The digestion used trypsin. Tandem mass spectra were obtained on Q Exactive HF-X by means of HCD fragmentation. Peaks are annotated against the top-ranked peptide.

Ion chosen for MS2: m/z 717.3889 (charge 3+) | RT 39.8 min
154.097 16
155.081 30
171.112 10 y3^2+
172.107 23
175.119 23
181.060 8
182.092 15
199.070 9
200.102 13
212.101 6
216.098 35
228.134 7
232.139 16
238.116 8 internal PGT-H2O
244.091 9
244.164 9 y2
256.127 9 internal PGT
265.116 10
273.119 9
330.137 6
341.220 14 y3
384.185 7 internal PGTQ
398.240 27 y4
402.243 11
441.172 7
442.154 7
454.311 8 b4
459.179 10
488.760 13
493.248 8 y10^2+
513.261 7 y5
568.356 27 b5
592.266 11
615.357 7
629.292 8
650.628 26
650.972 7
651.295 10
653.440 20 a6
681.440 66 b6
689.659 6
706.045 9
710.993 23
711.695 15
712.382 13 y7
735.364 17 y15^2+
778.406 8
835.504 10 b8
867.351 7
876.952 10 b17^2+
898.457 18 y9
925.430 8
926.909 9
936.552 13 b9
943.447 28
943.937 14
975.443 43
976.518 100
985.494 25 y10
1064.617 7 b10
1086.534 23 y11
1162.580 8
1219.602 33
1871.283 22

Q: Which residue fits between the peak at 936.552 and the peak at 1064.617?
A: The gap equals 128.065 and corresponds to glutamine (Q), which has a residue mass of 128.059.

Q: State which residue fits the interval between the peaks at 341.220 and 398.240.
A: It works out to 57.020, which fits glycine (G) (residue mass 57.021).

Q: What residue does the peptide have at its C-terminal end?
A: K, that is, lysine.

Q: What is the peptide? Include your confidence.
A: RALLNLPGTQTSGEAKDGPPK - confident
Apparently also in the isolation window: SQGGEPTYNVAVGR/2 at m/z 717.85, with 175.119 -> y1; 216.098 -> b2; 232.139 -> y2; 273.119 -> b3; 330.137 -> b4; 402.243 -> y4; 459.179 -> b5; 615.357 -> y6; 976.518 -> y9; 1162.580 -> y11; 1219.602 -> y12